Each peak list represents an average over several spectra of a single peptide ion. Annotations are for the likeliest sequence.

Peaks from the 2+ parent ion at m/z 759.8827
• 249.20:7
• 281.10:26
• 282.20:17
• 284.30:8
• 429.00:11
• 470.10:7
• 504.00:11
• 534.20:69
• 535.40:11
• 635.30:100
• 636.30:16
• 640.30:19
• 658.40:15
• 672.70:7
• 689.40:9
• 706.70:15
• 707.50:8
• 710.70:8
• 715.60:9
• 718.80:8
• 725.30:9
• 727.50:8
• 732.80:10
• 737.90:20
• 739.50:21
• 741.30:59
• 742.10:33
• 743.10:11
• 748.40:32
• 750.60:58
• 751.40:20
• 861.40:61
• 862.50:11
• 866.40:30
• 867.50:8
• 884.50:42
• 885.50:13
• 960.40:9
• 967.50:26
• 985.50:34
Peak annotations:
- y5, 635.30
- y4, 534.20
- y7, 861.40
- precursor-H2O(2+), 750.60
- b9, 884.50
- b10, 985.50
- y6, 748.40
- b9-H2O, 866.40
- b10-H2O, 967.50
- b7-H2O, 640.30
- y5 13C, 636.30
- b7, 658.40
- b9 13C, 885.50
- y7 13C, 862.50
- y8, 960.40
Match: GGSQQTVLLTPM[+15.9949]DR
Probability correct: 90%
PTMs: oxidation on M12
Calculated mass: 1517.7508 Da
Cleavages seen: 5 of 13
Residues whose order the peaks leave open: G1-T6, P11-R14

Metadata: Sample origin: Schizosaccharomyces pombe. MS/MS fragmentation: CID. Fragment tolerance: 0.5 m/z.